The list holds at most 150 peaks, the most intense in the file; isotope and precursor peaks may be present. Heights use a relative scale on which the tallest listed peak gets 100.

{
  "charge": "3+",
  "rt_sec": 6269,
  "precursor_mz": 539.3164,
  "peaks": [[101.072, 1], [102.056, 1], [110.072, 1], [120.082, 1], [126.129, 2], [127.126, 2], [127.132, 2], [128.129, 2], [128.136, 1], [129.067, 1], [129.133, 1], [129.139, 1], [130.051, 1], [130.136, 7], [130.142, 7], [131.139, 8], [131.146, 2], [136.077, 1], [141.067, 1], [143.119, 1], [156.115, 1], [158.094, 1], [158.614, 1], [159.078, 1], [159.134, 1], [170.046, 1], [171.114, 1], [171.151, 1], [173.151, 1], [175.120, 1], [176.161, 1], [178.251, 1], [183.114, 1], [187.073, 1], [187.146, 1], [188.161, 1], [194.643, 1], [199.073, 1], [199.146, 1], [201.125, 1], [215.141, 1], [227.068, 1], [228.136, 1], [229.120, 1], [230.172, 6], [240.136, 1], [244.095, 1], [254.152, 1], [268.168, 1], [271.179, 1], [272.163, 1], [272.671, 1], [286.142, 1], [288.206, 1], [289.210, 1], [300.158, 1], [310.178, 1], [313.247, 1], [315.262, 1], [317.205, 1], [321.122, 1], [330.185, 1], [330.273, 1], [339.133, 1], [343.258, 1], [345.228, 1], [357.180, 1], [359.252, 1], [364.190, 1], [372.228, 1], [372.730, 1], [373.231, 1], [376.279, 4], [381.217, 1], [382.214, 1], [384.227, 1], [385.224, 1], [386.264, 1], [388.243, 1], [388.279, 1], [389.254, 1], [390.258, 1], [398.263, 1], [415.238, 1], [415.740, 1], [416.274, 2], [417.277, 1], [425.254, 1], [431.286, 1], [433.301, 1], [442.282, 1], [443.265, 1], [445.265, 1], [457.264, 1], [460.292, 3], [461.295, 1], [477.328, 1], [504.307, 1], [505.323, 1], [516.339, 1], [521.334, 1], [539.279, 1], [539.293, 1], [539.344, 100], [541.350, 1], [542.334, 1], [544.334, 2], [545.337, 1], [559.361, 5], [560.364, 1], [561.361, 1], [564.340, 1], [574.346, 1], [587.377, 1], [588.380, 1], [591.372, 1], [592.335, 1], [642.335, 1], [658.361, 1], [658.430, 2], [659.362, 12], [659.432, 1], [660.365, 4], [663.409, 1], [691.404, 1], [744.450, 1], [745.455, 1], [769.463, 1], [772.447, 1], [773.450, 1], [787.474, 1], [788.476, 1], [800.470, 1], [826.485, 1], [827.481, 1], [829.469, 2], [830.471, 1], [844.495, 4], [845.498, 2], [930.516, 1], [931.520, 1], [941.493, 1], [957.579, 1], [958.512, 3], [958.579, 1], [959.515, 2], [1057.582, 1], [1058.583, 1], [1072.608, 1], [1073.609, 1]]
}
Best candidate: [+229.1629]-SVQDIGEVVATLR
Reliability: very strong
Precursor error: +8.0 ppm | Bonds covered: 12 of 12 | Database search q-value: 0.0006 | Protein match: Precorrin-4 C11-methyltransferase (Dhaf_1298, B8G236) | Residues: 174-186 | Measured neutral mass: 1614.927 Da | Order taken from the database: none
Fragment ions:
101.072: Q immonium
102.056: E immonium
126.129: reporter
127.126: reporter
127.132: reporter
128.129: reporter
128.136: reporter
129.133: reporter
129.139: reporter
130.136: reporter
130.142: reporter
131.139: reporter
131.146: reporter
143.119: internal-IG-CO
158.094: y1-NH3
159.078: internal-GE-CO
171.114: internal-IG
171.151: internal-VV-CO
175.120: y1
187.073: internal-GE
187.146: internal-TL-CO
199.146: internal-VV
201.125: internal-DI-CO
215.141: internal-TL
228.136: internal-VQ
229.120: internal-DI
230.172: tag ion
244.095: internal-QD
254.152: internal-VAT-H2O
271.179: y2-NH3
272.163: internal-VAT
286.142: internal-DIG
288.206: y2
300.158: internal-IGE
317.205: b1
357.180: internal-QDI
372.228: y3-NH3
373.231: y3-NH3 13C
388.279: a2
389.254: y3
390.258: y3 13C
398.263: b2-H2O
416.274: b2
417.277: b2 13C
442.282: y4-H2O
443.265: y4-NH3
460.292: y4
461.295: y4 13C
516.339: a3
541.350: y5-H2O
542.334: y5-NH3
544.334: b3
545.337: b3 13C
559.361: y5
560.364: y5 13C
642.335: b4-NH3
658.430: y6
659.362: b4
659.432: y6 13C
660.365: b4 13C
744.450: a5
745.455: a5 13C
769.463: y7-H2O
772.447: b5
773.450: b5 13C
787.474: y7
788.476: y7 13C
826.485: y8-H2O
827.481: y8-H2O 13C
829.469: b6
830.471: b6 13C
844.495: y8
845.498: y8 13C
930.516: a7
931.520: a7 13C
941.493: b7-NH3
957.579: y9
958.512: b7
958.579: y9 13C
959.515: b7 13C
1057.582: b8
1058.583: b8 13C
1072.608: y10
1073.609: y10 13C

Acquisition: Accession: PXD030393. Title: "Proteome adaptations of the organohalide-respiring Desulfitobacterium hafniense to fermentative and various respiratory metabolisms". The analysed material came from Desulfitobacterium hafniense DCB-2. The sample: strain: DCB-2; material: cells; extract: OFF-Gel peptide fraction; fraction: 01. Enzyme used for proteolysis: trypsin. Run on Orbitrap Fusion Lumos, fragmented with HCD.